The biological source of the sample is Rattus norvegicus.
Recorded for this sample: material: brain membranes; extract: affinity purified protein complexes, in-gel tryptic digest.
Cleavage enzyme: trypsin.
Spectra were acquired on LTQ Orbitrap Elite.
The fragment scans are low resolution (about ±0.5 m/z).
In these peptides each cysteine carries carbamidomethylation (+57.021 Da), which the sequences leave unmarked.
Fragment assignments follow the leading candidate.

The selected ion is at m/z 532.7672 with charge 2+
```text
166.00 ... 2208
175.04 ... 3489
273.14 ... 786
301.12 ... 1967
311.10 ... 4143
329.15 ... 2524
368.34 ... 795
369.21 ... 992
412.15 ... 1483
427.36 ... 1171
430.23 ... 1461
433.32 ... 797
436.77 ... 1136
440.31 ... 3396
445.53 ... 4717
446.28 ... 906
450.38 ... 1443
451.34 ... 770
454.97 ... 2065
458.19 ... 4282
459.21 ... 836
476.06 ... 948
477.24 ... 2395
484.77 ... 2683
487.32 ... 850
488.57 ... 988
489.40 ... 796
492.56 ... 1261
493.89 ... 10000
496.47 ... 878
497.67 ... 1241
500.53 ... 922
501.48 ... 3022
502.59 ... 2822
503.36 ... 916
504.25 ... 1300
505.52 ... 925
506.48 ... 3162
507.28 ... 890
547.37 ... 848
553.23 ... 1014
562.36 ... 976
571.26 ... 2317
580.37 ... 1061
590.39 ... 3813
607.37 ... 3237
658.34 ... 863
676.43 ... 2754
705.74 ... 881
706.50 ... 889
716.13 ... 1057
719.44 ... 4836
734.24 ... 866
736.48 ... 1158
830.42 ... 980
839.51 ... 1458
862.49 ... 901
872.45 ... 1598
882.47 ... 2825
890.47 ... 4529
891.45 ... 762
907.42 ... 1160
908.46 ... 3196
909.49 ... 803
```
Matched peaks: 175.04 (y1 +R), 607.37 (y4 +LYR), 736.48 (y5 +E), 450.38 (y6 2+ +Y), 166.00 (b1 +(fo)-H), 329.15 (b2 +Y), 458.19 (b3 +E), 571.26 (b4 +L), 734.24 (b5 +Y), 890.47 (b6 +R), 477.24 (y3-NH3), 590.39 (y4-NH3), 719.44 (y5-NH3), 882.47 (y6-NH3), 311.10 (b2-H2O), 553.23 (b4-H2O), 872.45 (b6-H2O), 301.12 (a2), 430.23 (a3), 459.21 (b3 iso1), 891.45 (b6 iso1)
Matches:
1. (fo)-HYELYRR | 90%
Chemical formula: C48H69N15O13
Calculated mass: 1063.5199 Da
Precursor mass error: -0.1 ppm
Intensity explained: 42%
Bond coverage: 6 of 6
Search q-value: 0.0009